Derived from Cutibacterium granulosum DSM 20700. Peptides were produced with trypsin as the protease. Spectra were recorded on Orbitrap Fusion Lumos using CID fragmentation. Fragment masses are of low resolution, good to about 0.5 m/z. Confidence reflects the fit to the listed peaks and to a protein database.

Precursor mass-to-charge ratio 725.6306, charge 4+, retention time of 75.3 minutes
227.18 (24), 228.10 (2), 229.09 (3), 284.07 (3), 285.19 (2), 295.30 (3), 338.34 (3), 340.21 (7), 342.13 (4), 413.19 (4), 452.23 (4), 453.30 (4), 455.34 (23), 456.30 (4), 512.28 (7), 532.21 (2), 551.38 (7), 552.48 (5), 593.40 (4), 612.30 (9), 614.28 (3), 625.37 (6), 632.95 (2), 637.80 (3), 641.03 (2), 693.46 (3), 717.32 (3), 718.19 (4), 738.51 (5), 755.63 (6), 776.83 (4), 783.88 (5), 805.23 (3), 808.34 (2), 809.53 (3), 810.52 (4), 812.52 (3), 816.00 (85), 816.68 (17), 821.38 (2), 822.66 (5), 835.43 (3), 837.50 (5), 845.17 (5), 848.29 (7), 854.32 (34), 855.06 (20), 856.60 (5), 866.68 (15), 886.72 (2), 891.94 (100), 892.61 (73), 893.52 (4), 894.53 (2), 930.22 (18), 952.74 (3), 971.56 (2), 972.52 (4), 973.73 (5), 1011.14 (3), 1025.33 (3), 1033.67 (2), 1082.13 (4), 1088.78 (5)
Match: ILIDPGDGSQAWHDLTDLDVILVTHR - 99%
Mods: none
Chemical formula: C129H203N35O41
Monoisotopic mass: 2898.4876 Da
Matched intensity: 49%
Cleavages seen: 8 of 25
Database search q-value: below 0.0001
From protein: Zn-dependent hydrolase (H641_06423, U1F9P3)
Position in protein: 20-45
Taxon: Cutibacterium granulosum
Order not shown by the fragments: P5-D19, T24-R26
Fragment assignments: [(227.18, "b2"), (340.21, "b3"), (413.19, "y3"), (455.34, "b4"), (456.30, "b4 iso1"), (512.28, "y4"), (625.37, "y5"), (738.51, "y6"), (816.00, "y22+++"), (837.50, "y7"), (854.32, "y23+++"), (891.94, "y24+++")]